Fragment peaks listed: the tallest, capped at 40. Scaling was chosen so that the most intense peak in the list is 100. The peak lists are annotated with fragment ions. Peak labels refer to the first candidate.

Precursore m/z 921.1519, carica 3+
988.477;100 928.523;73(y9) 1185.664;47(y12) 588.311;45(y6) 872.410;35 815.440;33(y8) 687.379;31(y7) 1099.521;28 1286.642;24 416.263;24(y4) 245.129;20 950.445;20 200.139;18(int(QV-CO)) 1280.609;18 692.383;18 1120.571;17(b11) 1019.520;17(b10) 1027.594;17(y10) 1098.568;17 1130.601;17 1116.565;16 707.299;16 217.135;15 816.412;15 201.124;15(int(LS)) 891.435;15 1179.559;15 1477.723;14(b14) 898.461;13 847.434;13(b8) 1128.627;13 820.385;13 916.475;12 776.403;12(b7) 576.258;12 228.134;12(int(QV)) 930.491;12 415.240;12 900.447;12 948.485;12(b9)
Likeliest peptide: KQLSGFDATATLDEVGTVLQVGDGIAR
Estimated confidence: very high, 99%
Not ruled out: n/a
Mods: none | Chemical formula: C119H197N33O42 | Theoretical neutral mass: 2760.4294 Da | Error: +1.6 ppm | Cleavages seen: 13 of 26 | From protein: ATP synthase subunit alpha (atpA, A0A223V425) | Location: 15-41 | Residues the ladder does not order: K1-D7, L12-E14, G16-T17, G22-D23, G24-R27

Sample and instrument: The sample originates from Maribacter sp. MAR_2009_72. The sample: strain: MAR_2009_72 (DSM 29384); material: cells; medium: HaHa_100V with 0.3 g/L casamino acids; treatment: galactose; dose: 2 g/L; time: harvest at OD600 0.25. The protease used was trypsin. Measured on Q Exactive HF (HCD).